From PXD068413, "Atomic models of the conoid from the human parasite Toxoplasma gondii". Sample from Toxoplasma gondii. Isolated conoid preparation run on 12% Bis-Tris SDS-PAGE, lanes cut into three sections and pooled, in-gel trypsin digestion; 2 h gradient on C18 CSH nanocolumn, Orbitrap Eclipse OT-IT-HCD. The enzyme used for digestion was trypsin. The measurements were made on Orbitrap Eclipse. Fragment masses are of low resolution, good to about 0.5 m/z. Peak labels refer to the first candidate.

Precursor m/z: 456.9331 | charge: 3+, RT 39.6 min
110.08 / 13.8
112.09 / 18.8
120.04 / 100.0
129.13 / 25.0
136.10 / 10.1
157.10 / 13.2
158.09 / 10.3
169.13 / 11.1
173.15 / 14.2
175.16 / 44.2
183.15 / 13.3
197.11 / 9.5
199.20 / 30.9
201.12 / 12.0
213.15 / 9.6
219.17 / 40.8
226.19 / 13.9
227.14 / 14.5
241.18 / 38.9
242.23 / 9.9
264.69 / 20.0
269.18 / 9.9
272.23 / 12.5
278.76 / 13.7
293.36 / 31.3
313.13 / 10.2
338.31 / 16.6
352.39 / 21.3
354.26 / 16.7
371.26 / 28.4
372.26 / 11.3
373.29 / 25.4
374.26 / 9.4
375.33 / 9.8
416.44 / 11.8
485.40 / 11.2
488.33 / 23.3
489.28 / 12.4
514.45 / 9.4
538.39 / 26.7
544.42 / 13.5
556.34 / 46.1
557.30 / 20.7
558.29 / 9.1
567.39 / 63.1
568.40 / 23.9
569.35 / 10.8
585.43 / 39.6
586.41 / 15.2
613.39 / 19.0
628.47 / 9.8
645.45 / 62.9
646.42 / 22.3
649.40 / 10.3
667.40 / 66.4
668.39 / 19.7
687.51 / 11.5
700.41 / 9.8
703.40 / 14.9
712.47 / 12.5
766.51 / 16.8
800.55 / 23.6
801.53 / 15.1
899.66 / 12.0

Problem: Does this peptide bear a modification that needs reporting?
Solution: No modification to report.

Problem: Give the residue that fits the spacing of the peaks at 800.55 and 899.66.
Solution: Measured gap 99.11 versus residue mass 99.07: a match to valine (V).

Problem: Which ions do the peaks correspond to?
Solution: y1 +R = 175.16 | y3 +VV = 373.29 | y4 +D = 488.33 | y5 +P = 585.43 | y5 2+ = 293.36 | y7 +TN = 800.55 | y8 +V = 899.66 | y9 2+ +K = 514.45 | y11 2+ +LD = 628.47 | b2 +LL = 227.14 | y1-H2O = 157.10 | y5-H2O = 567.39 | b7-H2O = 766.51 | a2 = 199.20 | y5-H2O isotope = 568.40 | y5 isotope = 586.41 | y7 isotope = 801.53

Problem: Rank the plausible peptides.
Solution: LLDKVTNPDVVR (very high)